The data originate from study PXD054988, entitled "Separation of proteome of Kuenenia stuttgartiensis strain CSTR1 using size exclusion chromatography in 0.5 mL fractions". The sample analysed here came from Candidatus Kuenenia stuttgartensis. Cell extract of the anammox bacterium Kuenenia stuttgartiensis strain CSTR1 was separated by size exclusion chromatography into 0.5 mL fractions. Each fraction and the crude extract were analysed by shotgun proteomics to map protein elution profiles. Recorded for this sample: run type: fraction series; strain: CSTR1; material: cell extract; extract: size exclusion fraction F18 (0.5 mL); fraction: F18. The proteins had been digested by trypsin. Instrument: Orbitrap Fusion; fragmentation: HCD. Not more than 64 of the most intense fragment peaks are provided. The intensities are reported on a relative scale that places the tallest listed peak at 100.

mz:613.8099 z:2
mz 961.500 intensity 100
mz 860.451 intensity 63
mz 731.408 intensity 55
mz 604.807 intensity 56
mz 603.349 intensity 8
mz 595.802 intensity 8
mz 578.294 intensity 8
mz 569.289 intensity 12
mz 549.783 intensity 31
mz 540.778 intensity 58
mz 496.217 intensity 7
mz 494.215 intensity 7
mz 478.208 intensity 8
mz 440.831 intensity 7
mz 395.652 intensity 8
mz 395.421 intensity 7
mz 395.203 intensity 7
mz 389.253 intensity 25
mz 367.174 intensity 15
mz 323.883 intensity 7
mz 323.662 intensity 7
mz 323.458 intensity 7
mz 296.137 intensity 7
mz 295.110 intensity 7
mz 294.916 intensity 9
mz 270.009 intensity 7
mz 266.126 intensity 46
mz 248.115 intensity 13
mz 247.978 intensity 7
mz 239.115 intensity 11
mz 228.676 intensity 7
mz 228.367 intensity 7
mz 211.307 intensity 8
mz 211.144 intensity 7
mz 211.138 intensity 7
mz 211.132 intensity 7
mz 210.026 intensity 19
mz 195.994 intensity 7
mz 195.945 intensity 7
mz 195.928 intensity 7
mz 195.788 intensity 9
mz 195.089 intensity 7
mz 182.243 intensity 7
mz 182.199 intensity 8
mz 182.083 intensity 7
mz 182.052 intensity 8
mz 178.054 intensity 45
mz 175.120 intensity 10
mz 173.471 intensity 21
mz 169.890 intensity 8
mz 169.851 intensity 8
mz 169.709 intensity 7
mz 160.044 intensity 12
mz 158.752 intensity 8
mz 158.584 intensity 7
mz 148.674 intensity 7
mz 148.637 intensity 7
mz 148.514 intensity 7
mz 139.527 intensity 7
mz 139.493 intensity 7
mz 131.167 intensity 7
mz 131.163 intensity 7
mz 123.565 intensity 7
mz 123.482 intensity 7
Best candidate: AGHTEGAVDLTR 0.99
Mods: none; Molecular formula: C50H83N17O19; Explained intensity: 58%; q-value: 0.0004; Source protein: Riboflavin biosynthesis protein RibBA (ribA, Q1Q2L0); Residues: 141-152; Protein's organism: Kuenenia stuttgartiensis; Observed mass: 1225.605 Da
Matched peaks:
961.50 y(9)
860.45 y(8)
540.78 y(10)-H2O^2
604.81 precursor-H2O^2
731.41 y(7)
266.13 b(3)
549.78 y(10)^2
389.25 y(3)
367.17 b(4)
248.12 b(3)-H2O
569.29 y(11)-H2O^2
239.12 int HT
175.12 y(1)
603.35 y(5)
578.29 y(11)^2
478.21 b(5)-H2O
496.22 b(5)
296.14 int GHT
195.09 int GH